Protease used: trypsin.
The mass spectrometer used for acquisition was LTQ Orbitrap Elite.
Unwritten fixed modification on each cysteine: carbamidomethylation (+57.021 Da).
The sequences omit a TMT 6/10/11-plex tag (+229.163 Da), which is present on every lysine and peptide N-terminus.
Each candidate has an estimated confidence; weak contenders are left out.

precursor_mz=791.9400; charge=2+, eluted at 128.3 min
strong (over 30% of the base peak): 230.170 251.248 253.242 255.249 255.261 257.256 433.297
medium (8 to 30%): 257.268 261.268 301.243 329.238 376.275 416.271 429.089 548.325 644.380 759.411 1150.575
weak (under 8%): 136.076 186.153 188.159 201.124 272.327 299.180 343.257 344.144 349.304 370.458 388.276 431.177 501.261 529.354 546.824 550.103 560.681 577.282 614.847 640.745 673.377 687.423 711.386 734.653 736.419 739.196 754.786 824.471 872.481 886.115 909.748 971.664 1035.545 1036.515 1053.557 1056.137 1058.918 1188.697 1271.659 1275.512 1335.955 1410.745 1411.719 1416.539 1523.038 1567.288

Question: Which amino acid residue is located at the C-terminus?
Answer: K, that is, lysine.

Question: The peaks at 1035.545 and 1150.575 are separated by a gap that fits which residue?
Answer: The spacing comes out at 115.030. That corresponds to asparagine (N) with deamidation, residue mass 115.027.

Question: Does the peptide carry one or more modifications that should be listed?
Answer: Yes. Reportable: deamidation on N8.

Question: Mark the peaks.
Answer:
y1: 376.275
y2: 433.297
y3: 548.325
y4: 711.386
y5: 824.471
b1: 329.238
b2: 416.271
b3: 529.354
b4: 644.380
b5: 759.411
b7: 1035.545
b8: 1150.575
y7-H2O: 1036.515
a1: 301.243
a2: 388.276
internal-LDD: 344.144
internal-SLDD: 431.177
immonium Y: 136.076
whole tag: 230.170

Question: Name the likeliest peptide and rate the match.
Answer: VSLDDLYN[Deamidated]GK [0.99]

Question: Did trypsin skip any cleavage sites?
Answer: Zero.

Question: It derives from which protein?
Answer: DnaJ homolog subfamily A member 2 (DNAJA2, A0A3Q2C745), residues 124 to 133.

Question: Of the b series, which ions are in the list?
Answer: b1, b2, b3, b4, b5, b7 and b8.